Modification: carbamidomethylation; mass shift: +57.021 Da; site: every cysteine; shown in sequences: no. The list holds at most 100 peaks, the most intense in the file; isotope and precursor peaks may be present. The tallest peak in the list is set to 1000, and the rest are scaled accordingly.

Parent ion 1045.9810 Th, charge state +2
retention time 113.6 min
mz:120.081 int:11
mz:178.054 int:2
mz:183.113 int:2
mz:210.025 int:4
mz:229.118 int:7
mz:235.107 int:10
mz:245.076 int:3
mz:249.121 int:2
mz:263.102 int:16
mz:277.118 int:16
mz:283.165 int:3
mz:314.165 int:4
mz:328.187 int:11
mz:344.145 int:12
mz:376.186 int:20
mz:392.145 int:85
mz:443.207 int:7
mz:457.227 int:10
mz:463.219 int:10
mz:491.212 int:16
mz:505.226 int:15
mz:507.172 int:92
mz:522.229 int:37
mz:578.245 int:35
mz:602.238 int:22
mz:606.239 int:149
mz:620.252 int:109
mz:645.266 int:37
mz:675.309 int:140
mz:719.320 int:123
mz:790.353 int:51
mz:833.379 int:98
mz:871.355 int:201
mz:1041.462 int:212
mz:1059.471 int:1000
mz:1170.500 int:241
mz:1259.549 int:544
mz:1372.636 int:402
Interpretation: IDFEDVIAEPEGTHSFDGI (prob. 0.90)
Modified residues: none; Formula: C93H135N21O34; Precursor error: -0.3 ppm; Protein: Caveolin-1 (CAV1, Q03135); Organism: Homo sapiens; Measured neutral mass: 2089.947 Da; Order taken from the database: I1-D2, A8-E9, P10-E11, G12-T13, H14-I19
Identified fragments:
* 120.081 = F immonium
* 229.118 = b2
* 235.107 = int. SF
* 245.076 = int. ED
* 249.121 = int. FE-CO
* 263.102 = int. DF
* 277.118 = int. FE
* 328.187 = int. DVI
* 344.145 = int. EDV
* 376.186 = b3
* 392.145 = int. DFE
* 457.227 = int. EDVI
* 491.212 = int. FEDV
* 505.226 = b4
* 507.172 = int. DFED
* 522.229 = int. PEGTH
* 602.238 = b5-H2O
* 620.252 = b5
* 675.309 = y6
* 719.320 = b6
* 833.379 = y8
* 1041.462 = y10-H2O
* 1059.471 = y10
* 1170.500 = y11-H2O
* 1259.549 = y12
* 1372.636 = y13

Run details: Species of origin: Homo sapiens. The study asks whether the tumor extracellular matrix directly educates tumor-associated macrophage phenotypes in ovarian cancer omental metastasis. Patient metastatic tissues were decellularized, and their ECM composition was profiled by ECM-focused proteomics; these profiles were grouped into ECM composition groups and related to disease score and immune cell counts. Monocytes were then cultured on the decellularized tissues. Sample details: clinical group: ovarian cancer metastasis; extract: ECM enrichment, urea solubilization, trypsin digest. Protein cleavage by trypsin. Instrument | Q Exactive.